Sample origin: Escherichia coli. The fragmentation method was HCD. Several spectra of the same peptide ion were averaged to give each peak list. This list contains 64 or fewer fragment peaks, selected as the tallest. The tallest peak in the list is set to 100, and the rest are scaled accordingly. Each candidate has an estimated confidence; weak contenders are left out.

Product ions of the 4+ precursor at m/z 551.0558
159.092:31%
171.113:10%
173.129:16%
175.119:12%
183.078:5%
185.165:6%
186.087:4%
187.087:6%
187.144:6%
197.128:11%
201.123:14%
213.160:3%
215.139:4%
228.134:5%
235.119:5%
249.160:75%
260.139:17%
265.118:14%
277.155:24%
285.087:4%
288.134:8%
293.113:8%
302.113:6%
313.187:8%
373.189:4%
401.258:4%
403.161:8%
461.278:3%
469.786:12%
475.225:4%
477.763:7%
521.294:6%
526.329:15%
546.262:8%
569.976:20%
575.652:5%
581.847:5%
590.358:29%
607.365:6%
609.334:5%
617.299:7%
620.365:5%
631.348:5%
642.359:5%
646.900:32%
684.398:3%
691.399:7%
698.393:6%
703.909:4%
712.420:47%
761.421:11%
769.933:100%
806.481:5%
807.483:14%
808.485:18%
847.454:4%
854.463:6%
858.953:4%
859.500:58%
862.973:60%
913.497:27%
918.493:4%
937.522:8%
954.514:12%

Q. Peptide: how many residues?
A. The peptide is 18 residues long.

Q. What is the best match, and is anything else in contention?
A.
#1 YIVTWDMLQIHARKLASR - 99%

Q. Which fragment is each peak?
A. 769.933 y13++ | 249.160 a2 | 862.973 y14++ | 712.420 y12++ | 646.900 y11++ | 159.092 immonium W | 590.358 y10++ | 913.497 y15++ | 277.155 b2 | 260.139 int. TW-CO | 173.129 int. VT-CO | 526.329 y9++ | 201.123 int. VT | 954.514 y16-NH3++ | 175.119 y1 | 469.786 y8++ | 761.421 y13-NH3++ | 403.161 int. TWD | 288.134 int. TW | 302.113 int. WD | 185.165 int. IV-CO | 854.463 y14-NH3++ | 609.334 y15+++ | 642.359 y16+++ | 575.652 y14+++ | 581.847 y10-NH3++ | 703.909 y12-NH3++ | 373.189 int. MLQ | 401.258 y7++ | 213.160 int. IV | 461.278 y8-NH3++

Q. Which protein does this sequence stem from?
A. Xanthine-guanine phosphoribosyltransferase (gpt, P0A9M5), residues 5 to 22.